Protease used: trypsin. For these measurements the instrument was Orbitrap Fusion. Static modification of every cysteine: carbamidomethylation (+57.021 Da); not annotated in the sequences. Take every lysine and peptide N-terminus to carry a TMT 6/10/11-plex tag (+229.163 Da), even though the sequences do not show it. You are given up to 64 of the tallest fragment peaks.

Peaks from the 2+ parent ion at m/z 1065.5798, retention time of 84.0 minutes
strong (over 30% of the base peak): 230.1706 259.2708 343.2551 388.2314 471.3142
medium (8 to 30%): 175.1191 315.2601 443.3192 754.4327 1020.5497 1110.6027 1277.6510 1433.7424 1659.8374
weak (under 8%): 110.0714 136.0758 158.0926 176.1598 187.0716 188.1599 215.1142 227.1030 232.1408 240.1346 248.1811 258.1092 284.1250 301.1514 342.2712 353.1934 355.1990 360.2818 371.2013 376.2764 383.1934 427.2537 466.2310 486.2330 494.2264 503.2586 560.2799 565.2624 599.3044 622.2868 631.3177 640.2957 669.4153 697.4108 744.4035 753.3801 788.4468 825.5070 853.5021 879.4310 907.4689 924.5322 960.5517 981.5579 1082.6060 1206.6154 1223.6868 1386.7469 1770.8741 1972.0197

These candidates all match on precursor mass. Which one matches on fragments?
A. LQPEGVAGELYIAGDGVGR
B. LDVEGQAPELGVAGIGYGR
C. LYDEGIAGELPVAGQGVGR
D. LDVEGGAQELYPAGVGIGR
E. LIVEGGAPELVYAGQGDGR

Chosen: A (LQPEGVAGELYIAGDGVGR). Count of matched b and y ions: 23 for A, 3 for B, 5 for C, 3 for D and 4 for E.

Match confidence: 90%
Ion assignments:
136.0758 → Y immonium
158.0926 → y(1)-NH3
175.1191 → y(1)
187.0716 → int EG
215.1142 → y(2)-NH3
227.1030 → int PE
230.1706 → cleaved tag
232.1408 → y(2)
258.1092 → int AGE
284.1250 → int PEG
315.2601 → a(1)
343.2551 → b(1)
371.2013 → y(4)-NH3
383.1934 → int PEGV
388.2314 → y(4)
443.3192 → a(2)
471.3142 → b(2)
486.2330 → y(5)-NH3
503.2586 → y(5)
560.2799 → y(6)
631.3177 → y(7)
669.4153 → a(4)
697.4108 → b(4)
744.4035 → y(8)
754.4327 → b(5)
825.5070 → a(6)
853.5021 → b(6)
907.4689 → y(9)
924.5322 → b(7)
981.5579 → b(8)
1020.5497 → y(10)
1082.6060 → a(9)
1110.6027 → b(9)
1206.6154 → y(12)
1223.6868 → b(10)
1277.6510 → y(13)
1386.7469 → b(11)
1433.7424 → y(15)
1659.8374 → y(17)
1770.8741 → y(18)-NH3